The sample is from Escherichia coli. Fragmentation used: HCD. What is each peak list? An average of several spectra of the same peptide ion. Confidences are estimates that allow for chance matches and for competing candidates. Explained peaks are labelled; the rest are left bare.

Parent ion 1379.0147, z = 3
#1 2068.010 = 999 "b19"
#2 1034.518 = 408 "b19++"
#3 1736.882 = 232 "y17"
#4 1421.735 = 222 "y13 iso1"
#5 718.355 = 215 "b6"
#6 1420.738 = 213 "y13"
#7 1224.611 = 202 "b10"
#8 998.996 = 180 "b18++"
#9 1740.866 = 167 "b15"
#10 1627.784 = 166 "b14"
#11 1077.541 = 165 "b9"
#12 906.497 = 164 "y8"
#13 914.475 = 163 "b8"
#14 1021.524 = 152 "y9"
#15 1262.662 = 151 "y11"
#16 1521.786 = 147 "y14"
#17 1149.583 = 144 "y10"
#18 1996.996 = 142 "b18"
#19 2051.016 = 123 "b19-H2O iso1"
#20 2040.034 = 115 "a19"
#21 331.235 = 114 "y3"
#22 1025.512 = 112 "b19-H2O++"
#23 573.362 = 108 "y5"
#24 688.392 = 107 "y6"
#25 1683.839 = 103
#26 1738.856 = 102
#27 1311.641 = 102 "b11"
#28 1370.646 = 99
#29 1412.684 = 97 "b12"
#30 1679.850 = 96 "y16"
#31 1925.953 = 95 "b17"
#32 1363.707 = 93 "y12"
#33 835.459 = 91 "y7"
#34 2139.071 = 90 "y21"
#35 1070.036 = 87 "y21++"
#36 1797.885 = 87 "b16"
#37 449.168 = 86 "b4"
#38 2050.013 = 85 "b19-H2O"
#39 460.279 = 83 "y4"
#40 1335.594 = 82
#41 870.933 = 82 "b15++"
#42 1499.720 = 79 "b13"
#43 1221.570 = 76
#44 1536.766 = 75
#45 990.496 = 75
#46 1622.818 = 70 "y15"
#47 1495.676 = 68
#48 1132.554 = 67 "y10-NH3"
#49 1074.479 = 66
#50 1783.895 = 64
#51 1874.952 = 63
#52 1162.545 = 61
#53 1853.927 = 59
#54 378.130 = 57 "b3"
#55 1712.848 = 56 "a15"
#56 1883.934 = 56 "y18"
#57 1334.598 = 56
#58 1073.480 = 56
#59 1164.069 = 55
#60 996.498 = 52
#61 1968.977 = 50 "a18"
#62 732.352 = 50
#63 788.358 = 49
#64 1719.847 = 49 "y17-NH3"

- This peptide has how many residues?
  Its length is 39 residues.

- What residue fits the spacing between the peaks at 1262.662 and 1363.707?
  It works out to 101.045, which fits threonine (T) (residue mass 101.048).

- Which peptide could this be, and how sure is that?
  DFDAIRPVYFSTSQLGQAAPSFGGTTGTLQDAFDLEALK, 0.99

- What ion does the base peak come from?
  That's b19 at m/z 2068.010, in other words the first 19 residues (DFDAIRPVYFSTSQLGQAA), charge 1+.

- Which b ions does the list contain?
  b3, b4, b6, b8, b9, b10, b11, b12, b13, b14, b15, b16, b17, b18 and b19.